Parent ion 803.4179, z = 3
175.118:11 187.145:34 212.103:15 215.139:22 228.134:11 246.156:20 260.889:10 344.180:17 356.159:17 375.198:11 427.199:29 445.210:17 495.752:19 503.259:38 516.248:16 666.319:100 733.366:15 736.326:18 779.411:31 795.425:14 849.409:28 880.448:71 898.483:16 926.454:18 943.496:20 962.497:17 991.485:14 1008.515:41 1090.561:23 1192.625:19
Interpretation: TLELQNLMLC[+57.0215]ALQTIYGAEAR
Estimated confidence: 99%
Also possible: none close
Elemental formula: C104H174N28O33S2 | Calculated monoisotopic mass: 2407.2240 Da | Precursor mass error: +3.3 ppm | Bond coverage: 12 of 20 | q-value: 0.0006 | Precursor neutral mass: 2407.232 Da | Order not fixed by the main ion series: T1-L2, L4-M8, L9-C10, A11-L12, G17-A18
Identified fragments:
175.118: y(1)
187.145: a(2)
215.139: b(2)
228.134: int. NL
246.156: y(2)
344.180: b(3)
375.198: y(3)
495.752: y(9)-H2O^2
503.259: y(5)
666.319: y(6)
733.366: y(13)^2
779.411: y(7)
795.425: b(7)-NH3
880.448: y(8)
926.454: b(8)-NH3
943.496: b(8)
991.485: y(9)-NH3
1008.515: y(9)
1192.625: y(11)

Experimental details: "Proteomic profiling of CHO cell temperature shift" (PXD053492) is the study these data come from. Species of origin: Cricetulus griseus. The study asks how lowering culture temperature changes the proteome of a monoclonal antibody-producing CHO-K1 cell line. Shake-flask cultures were grown at 37 °C, and after 48 h some flasks were shifted to 31 °C while the others stayed at 37 °C. Cells were sampled for label-free LC-MS/MS proteomics. Experimental condition: strain: CHO-K1 (monoclonal antibody producing); material: cells; medium: SFM-II; treatment: temperature shift to 31 °C. Enzyme used for proteolysis: trypsin. Run on Orbitrap Eclipse, fragmented with HCD.